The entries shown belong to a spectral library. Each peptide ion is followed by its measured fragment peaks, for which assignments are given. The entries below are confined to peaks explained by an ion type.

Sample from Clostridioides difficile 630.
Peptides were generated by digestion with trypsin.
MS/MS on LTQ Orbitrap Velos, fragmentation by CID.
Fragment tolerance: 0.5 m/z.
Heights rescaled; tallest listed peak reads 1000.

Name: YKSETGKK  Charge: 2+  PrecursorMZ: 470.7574
147.0/54 y1 | 258.2/64 y2-NH3
292.2/157 b2 | 433.3/75 y4
461.7/1000 prec-H2O 2+ | 562.4/39 y5
631.3/77 y6-H2O | 649.4/678 y6
650.4/202 y6 isotope | 666.3/46 b6
794.4/206 b7 | 795.4/82 b7 isotope
Estimated confidence: 99%